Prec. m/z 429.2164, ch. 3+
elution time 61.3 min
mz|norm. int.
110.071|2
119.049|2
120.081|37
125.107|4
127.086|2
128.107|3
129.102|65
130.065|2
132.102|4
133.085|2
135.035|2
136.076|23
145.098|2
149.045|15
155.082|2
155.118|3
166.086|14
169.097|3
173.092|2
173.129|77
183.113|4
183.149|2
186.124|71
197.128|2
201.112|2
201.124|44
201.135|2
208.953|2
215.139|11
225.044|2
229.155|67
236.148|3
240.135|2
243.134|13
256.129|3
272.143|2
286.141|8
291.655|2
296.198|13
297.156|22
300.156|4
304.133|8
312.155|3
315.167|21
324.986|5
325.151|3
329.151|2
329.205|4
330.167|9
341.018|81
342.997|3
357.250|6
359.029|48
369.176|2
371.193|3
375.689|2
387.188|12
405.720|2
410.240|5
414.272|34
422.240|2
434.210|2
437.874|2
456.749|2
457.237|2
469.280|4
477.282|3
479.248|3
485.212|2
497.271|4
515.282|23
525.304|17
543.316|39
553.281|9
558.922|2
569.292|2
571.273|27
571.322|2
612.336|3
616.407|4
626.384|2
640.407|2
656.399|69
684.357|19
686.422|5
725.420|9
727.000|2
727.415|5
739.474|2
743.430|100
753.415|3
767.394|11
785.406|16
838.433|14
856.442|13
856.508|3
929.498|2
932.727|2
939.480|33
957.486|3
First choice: RYNHITATYF
Certainty: 0.99
Next best: none
PTMs: none
Monoisotopic mass: 1284.6251 Da
Precursor error: +1.7 ppm
Intensity explained: 18%
Organism: Homo sapiens
Stretches of unproven order: R1-N3
Annotation:
ion	m/z
imm. H	110.071
imm. F	120.081
imm. Y	136.076
y_1	166.086
b_4²⁺	286.141
y_2	329.151
b_3	434.210
b_8²⁺	479.248
b_4	571.273
b_5	684.357
b_6-H2O	767.394
b_6	785.406
b_7-H2O	838.433
b_7	856.442
a_8	929.498
b_8-H2O	939.480
b_8	957.486

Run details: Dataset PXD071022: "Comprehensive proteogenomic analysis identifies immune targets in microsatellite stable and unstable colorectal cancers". Origin (species): Homo sapiens. Conditions of this sample: material: primary tumor tissue (large intestine); clinical group: colorectal adenocarcinoma; extract: HLA class I peptides (W6/32 immunoprecipitation). No protease was used to prepare these peptides. The spectra were recorded on Orbitrap Ascend.